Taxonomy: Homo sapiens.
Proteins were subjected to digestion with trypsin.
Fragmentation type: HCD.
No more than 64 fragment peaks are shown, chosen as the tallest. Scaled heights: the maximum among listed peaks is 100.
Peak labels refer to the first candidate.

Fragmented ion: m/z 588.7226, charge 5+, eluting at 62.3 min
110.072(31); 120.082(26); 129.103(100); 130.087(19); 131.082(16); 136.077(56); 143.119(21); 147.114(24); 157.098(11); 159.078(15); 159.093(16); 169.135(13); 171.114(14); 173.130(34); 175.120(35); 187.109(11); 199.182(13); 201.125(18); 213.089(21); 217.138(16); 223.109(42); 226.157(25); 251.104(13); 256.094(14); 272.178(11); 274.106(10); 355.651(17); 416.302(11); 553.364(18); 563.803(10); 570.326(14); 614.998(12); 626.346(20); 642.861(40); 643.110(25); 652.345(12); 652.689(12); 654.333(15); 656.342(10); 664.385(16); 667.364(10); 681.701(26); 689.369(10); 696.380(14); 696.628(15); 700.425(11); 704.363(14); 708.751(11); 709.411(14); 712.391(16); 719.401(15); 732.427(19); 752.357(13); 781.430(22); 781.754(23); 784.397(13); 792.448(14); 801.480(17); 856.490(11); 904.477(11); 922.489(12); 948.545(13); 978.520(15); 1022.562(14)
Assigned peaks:
ion	m/z
y1	175.120
y5	664.385
y6	792.448
y9(2+)	570.326
y15(3+)	614.998
y16(2+)	978.520
y16(3+)	652.689
y17(3+)	681.701
y18(3+)	719.401
y19(3+)	781.430
y21(3+)	856.490
b2	159.078
b3	274.106
b7	784.397
b24(3+)	922.489
y12-H2O(2+)	732.427
b3-H2O	256.094
b12-H2O(2+)	656.342
a2	131.082
immonium H	110.072
immonium F	120.082
immonium W	159.093
Plausible peptides: {"GTDVPKWISIMTERSVPHLQKVFDR": 0.90}
PTMs: none
Molecular formula: C132H211N37O37S
Calculated mass: 2938.5487 Da
Mass error: +9.5 ppm
Share of listed intensity explained: 31%
Bonds covered: 12 of 24
Measured neutral mass: 2938.577 Da
Order not shown by the fragments: G1-T2, P5-K6, M11-V16, P17-L19, K21-D24